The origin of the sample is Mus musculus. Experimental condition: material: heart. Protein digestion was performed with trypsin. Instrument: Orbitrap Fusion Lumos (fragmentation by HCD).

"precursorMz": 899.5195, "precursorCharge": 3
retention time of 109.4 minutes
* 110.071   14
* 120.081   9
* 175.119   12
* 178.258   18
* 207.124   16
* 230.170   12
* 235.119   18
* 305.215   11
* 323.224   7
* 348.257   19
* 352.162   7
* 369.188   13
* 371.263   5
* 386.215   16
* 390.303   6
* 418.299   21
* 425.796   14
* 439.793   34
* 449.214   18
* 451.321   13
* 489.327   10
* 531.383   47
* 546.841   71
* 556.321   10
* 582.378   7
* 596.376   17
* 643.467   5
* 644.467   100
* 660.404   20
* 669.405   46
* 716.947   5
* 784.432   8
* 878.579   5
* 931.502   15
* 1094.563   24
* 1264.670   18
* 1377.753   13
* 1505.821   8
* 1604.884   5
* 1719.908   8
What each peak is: H immonium (110.071); F immonium (120.081); y1 (175.119); internal-PH-CO (207.124); internal-PH (235.119); whole tag (305.215); internal-HVD (352.162); y3-NH3 (369.188); y3 (386.215); a1 (390.303); b1 (418.299); b5++ (439.793); internal-PHVD (449.214); b6++ (489.327); b2 (531.383); b7++ (546.841); y5 (556.321); b8++ (596.376); b3 (644.467); b9++ (660.404); y6 (669.405); b10++ (716.947); y7 (784.432); b5 (878.579); y8 (931.502); y9 (1094.563); y10 (1264.670); y11 (1377.753); y12 (1505.821); y13 (1604.884); y14 (1719.908)
Top candidate: [TMTpro]-LILPHVDVQLK[Acetyl]YFDLGLPNR
Match probability: 0.90
Modified residues: a TMTpro tag on the N-terminus and acetylation on K11; Formula: C121[13C]7H203N29[15N]2O32; Monoisotopic mass: 2695.5386 Da; Precursor mass error: -0.7 ppm; Share of listed intensity explained: 86%; Cleavages seen: 16 of 19; Species: Mus musculus; Order not shown by the fragments: P4-H5, G16-L17, P18-N19